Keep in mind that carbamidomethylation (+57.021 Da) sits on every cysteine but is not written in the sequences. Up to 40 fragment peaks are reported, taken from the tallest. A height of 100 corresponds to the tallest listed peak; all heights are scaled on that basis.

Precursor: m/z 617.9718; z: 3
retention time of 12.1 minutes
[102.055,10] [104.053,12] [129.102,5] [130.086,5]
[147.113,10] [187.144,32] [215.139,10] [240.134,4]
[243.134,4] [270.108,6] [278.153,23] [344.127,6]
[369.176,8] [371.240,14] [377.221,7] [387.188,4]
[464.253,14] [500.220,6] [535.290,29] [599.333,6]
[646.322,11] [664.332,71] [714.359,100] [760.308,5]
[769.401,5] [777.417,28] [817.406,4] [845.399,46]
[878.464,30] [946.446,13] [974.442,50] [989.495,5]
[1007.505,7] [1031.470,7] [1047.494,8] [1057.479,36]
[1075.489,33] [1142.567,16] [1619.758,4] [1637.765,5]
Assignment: TIRPMDMETIEASVMK (almost certain)
Modifications: none
Chemical formula: C77H134N20O26S3
Theoretical neutral mass: 1850.8940 Da
Precursor error: -0.2 ppm
Intensity explained: 92%
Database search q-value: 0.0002
Neutral mass: 1850.894 Da
Order not fixed by the main ion series: T1-I2, P4-M5
Labelled peaks:
[102.055,10][imm. E] [104.053,12][imm. M] [129.102,5][y1-H2O] [130.086,5][y1-NH3]
[147.113,10][y1] [187.144,32][a2] [215.139,10][b2] [240.134,4][n/a]
[243.134,4][int(IE)] [270.108,6][n/a] [278.153,23][y2] [344.127,6][int(PMD)]
[369.176,8][n/a] [371.240,14][b3] [377.221,7][y3] [387.188,4][int(EASV)]
[464.253,14][y4] [500.220,6][n/a] [535.290,29][y5] [599.333,6][b5]
[646.322,11][y6-H2O] [664.332,71][y6] [714.359,100][b6] [760.308,5][n/a]
[769.401,5][n/a] [777.417,28][y7] [817.406,4][a7] [845.399,46][b7]
[878.464,30][y8] [946.446,13][a8] [974.442,50][b8] [989.495,5][y9-H2O]
[1007.505,7][y9] [1031.470,7][n/a] [1047.494,8][a9] [1057.479,36][b9-H2O]
[1075.489,33][b9] [1142.567,16][n/a] [1619.758,4][y14-H2O] [1637.765,5][y14]

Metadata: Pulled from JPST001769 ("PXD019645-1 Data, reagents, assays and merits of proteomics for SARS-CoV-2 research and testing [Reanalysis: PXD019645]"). Enzyme: trypsin. The instrument in this experiment was Orbitrap Fusion Lumos.